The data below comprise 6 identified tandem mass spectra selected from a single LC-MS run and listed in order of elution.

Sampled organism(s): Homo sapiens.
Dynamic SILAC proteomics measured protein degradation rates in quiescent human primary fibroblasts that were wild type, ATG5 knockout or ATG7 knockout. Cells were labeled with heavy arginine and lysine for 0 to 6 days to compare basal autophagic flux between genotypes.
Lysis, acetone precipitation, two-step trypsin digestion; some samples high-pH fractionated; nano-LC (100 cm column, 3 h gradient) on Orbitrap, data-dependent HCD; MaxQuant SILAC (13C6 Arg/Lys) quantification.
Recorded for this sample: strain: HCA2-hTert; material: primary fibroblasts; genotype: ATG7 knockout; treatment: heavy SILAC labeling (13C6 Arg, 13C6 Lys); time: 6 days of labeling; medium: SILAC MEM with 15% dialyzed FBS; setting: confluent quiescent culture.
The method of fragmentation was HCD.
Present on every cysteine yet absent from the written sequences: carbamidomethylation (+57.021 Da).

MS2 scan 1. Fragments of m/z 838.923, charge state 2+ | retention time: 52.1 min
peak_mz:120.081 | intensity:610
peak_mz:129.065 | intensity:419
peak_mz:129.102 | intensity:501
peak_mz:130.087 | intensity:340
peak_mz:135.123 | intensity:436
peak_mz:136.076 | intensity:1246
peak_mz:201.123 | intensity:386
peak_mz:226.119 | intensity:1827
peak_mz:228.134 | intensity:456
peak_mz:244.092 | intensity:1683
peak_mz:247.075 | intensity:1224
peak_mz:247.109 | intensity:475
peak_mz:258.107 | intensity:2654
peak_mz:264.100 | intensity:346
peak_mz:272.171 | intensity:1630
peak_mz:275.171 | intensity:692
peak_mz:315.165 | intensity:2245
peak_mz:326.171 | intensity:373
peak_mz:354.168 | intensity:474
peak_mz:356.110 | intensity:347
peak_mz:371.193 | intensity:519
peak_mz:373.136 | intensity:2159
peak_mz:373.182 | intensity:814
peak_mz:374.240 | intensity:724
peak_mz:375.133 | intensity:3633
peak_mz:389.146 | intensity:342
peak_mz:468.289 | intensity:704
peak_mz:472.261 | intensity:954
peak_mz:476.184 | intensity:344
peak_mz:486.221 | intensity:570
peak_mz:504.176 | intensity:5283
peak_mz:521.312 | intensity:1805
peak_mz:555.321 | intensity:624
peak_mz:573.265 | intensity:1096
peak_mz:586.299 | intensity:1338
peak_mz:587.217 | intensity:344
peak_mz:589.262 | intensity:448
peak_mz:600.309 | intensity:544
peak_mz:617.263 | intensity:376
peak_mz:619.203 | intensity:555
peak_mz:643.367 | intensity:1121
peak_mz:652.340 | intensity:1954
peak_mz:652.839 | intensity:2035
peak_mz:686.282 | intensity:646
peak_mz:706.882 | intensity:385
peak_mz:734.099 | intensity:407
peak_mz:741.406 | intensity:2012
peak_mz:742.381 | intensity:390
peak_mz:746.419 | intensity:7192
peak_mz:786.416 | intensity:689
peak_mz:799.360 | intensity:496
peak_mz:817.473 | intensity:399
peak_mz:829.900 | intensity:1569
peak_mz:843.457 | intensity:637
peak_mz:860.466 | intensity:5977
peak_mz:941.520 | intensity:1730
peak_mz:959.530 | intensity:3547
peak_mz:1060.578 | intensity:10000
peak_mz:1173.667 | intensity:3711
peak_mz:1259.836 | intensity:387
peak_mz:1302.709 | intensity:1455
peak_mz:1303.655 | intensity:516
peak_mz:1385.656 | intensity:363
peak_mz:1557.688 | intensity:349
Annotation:
275.17 y2 +QK
374.24 y3 +V
521.31 y4 +F
746.42 y6 +PQ
860.47 y7 +N
959.53 y8 +V
1060.58 y9 +T
1173.67 y10 +I
1302.71 y11 +E
247.08 b2 +MD
375.13 b3 +Q
504.18 b4 +E
617.26 b5 +I
129.10 y1-H2O
130.09 y1-NH3
706.88 y12-H2O++
799.36 b7-H2O
476.18 a4
589.26 a5
201.12 int TV
226.12 int PQ
228.13 int VQ
244.09 int DQ
258.11 int QE
315.17 int TVN
371.19 int QEI
373.14 int DQE
486.22 int DQEI
600.31 int PQFVQ
120.08 immonium F
Peptide matches:
1. MDQEITVNPQFVQK [99%]
Mods: none | Bond coverage: 10 of 13 | Organism: Homo sapiens | Observed mass: 1675.831 Da

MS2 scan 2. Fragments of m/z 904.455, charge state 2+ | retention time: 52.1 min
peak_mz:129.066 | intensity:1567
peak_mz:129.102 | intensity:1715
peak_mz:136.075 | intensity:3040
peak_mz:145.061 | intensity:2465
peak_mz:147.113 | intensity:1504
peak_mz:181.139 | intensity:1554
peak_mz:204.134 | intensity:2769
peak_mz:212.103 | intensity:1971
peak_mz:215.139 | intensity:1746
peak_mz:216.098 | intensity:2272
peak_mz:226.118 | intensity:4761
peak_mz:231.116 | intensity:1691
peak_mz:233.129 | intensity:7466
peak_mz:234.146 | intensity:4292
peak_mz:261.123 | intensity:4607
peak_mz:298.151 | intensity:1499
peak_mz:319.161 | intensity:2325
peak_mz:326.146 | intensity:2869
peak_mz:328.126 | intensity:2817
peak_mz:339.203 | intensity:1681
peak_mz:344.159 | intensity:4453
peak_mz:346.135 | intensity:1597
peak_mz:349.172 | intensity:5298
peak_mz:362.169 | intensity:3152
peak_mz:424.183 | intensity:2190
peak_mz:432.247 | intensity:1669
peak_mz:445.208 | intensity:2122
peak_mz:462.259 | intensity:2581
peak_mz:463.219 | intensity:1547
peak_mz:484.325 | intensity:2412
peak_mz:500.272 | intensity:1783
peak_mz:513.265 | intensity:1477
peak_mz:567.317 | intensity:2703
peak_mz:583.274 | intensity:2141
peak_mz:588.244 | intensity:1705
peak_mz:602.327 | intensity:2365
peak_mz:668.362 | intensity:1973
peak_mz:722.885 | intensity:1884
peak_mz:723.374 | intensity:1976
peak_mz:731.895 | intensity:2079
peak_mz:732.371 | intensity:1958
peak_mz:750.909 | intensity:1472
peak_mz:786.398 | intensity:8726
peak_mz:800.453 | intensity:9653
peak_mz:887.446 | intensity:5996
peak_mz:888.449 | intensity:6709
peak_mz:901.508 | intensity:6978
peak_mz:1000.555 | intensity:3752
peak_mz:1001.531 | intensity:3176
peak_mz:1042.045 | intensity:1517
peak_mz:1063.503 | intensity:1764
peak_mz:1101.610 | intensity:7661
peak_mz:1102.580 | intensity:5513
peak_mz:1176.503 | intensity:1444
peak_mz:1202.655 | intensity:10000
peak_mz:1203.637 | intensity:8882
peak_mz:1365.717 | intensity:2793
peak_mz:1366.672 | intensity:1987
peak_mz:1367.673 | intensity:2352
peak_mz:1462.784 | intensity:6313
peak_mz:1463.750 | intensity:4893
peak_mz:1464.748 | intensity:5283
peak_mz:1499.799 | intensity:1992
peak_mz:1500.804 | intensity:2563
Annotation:
147.11 y1 +K
234.15 y2 +S
349.17 y3 +N(deam)
462.26 y4 +I
800.45 y7 +PQI
901.51 y8 +T
1000.56 y9 +V
1101.61 y10 +T
1202.66 y11 +T
1365.72 y12 +Y
1462.78 y13 +P
731.90 y13++
145.06 b2 +SG
346.14 b4 +SN
129.10 y1-H2O
722.89 y13-H2O++
723.37 y13-NH3++
328.13 b4-H2O
588.24 b6-H2O
339.20 int PQI
344.16 int PYT-H2O
362.17 int PYT
463.22 int PYTT
567.32 int PQIIN(deam)
136.08 immonium Y
Peptide matches:
1. SGSNPYTTVTPQIIN(deam)SK [99%]
Mods: deamidation on N15 | Bond coverage: 12 of 16 | Organism: Homo sapiens | Observed mass: 1806.895 Da

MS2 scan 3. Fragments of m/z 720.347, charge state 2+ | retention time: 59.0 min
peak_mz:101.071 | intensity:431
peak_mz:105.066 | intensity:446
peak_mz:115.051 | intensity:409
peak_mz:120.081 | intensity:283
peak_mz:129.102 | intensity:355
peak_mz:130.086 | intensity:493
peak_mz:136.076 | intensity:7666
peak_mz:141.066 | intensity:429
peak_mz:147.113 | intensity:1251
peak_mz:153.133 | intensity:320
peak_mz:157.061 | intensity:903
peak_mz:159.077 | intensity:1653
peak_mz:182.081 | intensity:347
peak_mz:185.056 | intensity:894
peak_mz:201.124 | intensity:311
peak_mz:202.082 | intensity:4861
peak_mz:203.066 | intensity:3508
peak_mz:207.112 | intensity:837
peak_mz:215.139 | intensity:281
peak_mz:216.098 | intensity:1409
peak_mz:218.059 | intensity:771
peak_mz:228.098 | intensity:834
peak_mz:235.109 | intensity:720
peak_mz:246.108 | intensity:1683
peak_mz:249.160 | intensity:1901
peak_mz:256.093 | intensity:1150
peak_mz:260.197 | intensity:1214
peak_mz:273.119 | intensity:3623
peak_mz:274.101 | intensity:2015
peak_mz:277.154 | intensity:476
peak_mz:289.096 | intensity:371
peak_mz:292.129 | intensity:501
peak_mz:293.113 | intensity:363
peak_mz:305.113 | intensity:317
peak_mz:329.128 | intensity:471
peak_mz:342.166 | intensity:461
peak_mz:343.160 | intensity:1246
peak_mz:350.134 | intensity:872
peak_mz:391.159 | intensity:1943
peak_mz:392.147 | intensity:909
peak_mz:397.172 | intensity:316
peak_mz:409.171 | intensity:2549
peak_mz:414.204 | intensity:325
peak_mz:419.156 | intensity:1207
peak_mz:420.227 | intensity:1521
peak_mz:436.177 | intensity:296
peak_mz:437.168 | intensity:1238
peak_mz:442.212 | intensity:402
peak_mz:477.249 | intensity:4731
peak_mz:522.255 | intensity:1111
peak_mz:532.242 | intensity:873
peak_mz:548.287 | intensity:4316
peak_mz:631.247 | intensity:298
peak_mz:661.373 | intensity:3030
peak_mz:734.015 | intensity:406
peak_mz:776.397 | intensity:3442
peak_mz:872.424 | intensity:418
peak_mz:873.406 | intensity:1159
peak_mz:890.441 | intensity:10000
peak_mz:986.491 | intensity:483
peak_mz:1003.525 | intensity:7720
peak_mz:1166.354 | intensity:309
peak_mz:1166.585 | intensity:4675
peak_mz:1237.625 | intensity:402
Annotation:
147.11 y1 +K
260.20 y2 +I
420.23 y3 +C
477.25 y4 +G
548.29 y5 +A
661.37 y6 +L
776.40 y7 +D
890.44 y8 +N
1003.53 y9 +L
1166.59 y10 +Y
1237.63 y11 +A
203.07 b2 +SN(deam)
274.10 b3 +A
437.17 b4 +Y
129.10 y1-H2O
130.09 y1-NH3
872.42 y8-H2O
873.41 y8-NH3
986.49 y9-NH3
185.06 b2-H2O
256.09 b3-H2O
419.16 b4-H2O
532.24 b5-H2O
246.11 a3
409.17 a4
207.11 int AY-CO
218.06 int GC
235.11 int AY
249.16 int YL-CO
277.15 int YL
289.10 int AGC
343.16 int LND
350.13 int N(deam)AY
136.08 immonium Y
Peptide matches:
1. SN(deam)AYLNDLAGCIK [99%]
Mods: deamidation on N2 | Bond coverage: 11 of 12 | Organism: Homo sapiens | Observed mass: 1438.679 Da

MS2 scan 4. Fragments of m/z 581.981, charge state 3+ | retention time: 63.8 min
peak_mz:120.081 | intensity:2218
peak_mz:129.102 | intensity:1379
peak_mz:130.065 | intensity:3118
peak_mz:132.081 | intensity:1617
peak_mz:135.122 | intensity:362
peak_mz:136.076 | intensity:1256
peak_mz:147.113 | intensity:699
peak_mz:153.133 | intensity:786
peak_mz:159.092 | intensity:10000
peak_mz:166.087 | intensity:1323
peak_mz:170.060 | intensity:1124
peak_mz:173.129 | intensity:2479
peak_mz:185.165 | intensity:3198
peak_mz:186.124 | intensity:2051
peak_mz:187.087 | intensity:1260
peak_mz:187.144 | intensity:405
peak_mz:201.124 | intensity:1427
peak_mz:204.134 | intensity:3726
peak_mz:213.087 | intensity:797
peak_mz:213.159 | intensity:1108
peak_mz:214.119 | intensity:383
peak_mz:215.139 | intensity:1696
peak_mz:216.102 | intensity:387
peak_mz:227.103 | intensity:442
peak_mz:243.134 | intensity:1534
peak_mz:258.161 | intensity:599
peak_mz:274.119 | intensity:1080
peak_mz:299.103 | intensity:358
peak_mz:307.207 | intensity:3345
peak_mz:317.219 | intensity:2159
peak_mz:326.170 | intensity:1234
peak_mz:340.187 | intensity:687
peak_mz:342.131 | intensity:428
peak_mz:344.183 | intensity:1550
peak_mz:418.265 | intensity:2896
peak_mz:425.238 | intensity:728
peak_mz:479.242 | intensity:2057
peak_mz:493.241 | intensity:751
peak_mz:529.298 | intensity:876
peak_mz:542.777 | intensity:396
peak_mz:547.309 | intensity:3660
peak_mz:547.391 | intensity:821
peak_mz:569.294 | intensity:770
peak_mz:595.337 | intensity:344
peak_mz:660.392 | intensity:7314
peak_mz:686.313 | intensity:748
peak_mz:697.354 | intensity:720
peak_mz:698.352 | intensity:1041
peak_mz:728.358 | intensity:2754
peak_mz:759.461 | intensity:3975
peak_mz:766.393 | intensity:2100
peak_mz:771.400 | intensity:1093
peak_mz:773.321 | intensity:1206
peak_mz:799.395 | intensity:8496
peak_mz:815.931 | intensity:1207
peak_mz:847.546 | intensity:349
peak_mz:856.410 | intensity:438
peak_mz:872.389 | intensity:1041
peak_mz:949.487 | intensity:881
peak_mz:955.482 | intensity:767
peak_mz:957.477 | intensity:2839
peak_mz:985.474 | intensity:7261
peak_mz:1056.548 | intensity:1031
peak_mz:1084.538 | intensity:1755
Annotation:
147.11 y1 +K
204.13 y2 +G
317.22 y3 +I
418.27 y4 +T
547.31 y5 +E
660.39 y6 +L
759.46 y7 +V
766.39 y13++
815.93 y14++ +V
213.16 b2 +IV
728.36 b6
799.40 b7 +A
985.47 b8 +W
493.24 b8++
1084.54 b9 +V
542.78 b9++
129.10 y1-H2O
186.12 y2-H2O
201.12 y4-NH3++
529.30 y5-H2O
185.17 a2
771.40 a7
957.48 a8
1056.55 a9
187.14 int TI-CO
215.14 int TI
243.13 int LE
326.17 int LET-H2O
344.18 int LET
159.09 immonium W
Peptide matches:
1. IVDRDEAWVLETIGK [99%]
Mods: none | Bond coverage: 11 of 14 | Organism: Homo sapiens | Observed mass: 1742.921 Da

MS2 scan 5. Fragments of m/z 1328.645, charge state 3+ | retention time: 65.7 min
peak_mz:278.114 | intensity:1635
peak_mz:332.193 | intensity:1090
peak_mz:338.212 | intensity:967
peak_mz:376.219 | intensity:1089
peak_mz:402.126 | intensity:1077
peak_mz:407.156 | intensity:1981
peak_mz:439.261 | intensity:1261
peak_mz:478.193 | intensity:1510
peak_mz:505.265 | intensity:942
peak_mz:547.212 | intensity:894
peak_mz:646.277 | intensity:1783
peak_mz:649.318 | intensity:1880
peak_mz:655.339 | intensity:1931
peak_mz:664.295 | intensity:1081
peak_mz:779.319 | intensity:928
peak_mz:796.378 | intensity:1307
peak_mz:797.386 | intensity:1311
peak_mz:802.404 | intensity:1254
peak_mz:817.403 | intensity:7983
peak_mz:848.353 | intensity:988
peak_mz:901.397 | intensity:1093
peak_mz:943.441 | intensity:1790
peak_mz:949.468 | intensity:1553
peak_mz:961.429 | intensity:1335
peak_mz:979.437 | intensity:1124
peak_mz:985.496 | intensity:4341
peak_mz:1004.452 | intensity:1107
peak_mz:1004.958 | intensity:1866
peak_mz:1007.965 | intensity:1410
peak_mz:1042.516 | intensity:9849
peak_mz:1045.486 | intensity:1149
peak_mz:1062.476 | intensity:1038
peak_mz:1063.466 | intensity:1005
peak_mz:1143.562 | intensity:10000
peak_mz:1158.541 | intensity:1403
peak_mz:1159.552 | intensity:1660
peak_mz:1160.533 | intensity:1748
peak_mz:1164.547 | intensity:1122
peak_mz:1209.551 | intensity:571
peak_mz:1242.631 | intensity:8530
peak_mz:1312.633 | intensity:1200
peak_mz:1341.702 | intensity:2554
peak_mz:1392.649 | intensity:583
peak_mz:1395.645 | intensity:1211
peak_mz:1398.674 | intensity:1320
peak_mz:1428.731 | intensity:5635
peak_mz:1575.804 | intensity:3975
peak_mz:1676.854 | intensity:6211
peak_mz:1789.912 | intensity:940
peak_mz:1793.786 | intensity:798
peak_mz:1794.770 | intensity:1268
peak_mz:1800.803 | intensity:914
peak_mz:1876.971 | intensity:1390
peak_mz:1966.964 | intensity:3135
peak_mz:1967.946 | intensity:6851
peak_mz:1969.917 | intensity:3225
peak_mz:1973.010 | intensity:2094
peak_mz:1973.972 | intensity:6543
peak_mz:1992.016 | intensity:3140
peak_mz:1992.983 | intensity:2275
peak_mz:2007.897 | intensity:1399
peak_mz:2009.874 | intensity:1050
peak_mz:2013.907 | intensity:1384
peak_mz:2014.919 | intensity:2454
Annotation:
376.22 y4
505.27 y5 +E
817.40 y8 +PSQ
985.50 y10 +PA
1042.52 y11 +G
1143.56 y12 +T
1242.63 y13 +V
1341.70 y14 +V
1428.73 y15 +S
1575.80 y16 +F
1676.85 y17 +T
1789.91 y18 +L
1876.97 y19 +S
1992.02 y20 +D
1992.98 b16
1973.97 y20-H2O
1312.63 b10-NH3
1045.49 b17-H2O++
278.11 int NY
407.16 int NYE
478.19 int NYEA
Peptide matches:
1. (ac)-FWLTLHFEGRNYEASVDSLTFSVVTGPAPSQEAGTK [90%]
Mods: acetylation on the N-terminus | Bond coverage: 14 of 35 | Organism: Homo sapiens | Observed mass: 3982.913 Da

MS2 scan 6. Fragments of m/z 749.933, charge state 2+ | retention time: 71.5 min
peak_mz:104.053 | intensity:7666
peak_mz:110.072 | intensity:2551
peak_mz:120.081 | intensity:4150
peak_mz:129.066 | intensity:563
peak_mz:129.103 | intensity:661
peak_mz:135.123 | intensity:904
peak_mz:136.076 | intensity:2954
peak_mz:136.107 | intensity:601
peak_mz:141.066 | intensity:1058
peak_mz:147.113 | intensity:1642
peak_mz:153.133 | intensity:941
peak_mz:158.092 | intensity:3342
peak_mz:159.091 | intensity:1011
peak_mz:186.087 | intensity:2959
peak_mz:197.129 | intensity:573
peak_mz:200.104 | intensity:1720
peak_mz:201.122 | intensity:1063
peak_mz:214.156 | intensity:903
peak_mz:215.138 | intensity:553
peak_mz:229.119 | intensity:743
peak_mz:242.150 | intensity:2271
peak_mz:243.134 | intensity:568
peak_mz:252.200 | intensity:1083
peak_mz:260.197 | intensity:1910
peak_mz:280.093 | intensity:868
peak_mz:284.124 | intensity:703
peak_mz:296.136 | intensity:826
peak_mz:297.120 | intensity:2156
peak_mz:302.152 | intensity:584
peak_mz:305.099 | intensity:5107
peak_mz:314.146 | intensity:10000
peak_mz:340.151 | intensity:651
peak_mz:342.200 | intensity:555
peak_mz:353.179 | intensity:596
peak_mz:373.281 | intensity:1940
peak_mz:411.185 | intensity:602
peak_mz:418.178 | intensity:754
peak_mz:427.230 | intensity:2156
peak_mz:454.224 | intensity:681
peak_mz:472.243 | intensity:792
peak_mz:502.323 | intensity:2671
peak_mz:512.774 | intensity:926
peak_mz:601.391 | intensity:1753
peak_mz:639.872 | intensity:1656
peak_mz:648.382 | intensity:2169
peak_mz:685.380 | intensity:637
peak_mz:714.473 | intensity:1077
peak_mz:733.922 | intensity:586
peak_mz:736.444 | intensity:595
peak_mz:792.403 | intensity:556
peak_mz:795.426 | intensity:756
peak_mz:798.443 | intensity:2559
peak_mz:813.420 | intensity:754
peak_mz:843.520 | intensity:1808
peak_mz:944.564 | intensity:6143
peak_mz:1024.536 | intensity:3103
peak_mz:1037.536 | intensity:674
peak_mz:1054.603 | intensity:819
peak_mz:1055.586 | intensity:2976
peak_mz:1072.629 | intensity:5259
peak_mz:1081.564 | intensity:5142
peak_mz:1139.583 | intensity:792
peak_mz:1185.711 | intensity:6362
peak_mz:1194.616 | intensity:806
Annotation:
147.11 y1 +K
260.20 y2 +L
373.28 y3 +I
502.32 y4 +E
601.39 y5 +V
714.47 y6 +L
843.52 y7 +E
944.56 y8 +T
1072.63 y9 +Q
1185.71 y10 +L
186.09 b2 +NA
314.15 b3 +Q
427.23 b4 +L
129.10 y1-H2O
648.38 y11-H2O++
296.14 b3-H2O
297.12 b3-NH3
158.09 a2
200.10 int AQ
201.12 int VE-CO
214.16 int QL-CO
215.14 int EL-CO
229.12 int VE
242.15 int QL
243.13 int EL
342.20 int ELV
472.24 int LQTE
Peptide matches:
1. NAQLQTELVEILK [99%]
Mods: none | Bond coverage: 11 of 12 | Organism: Homo sapiens | Observed mass: 1497.851 Da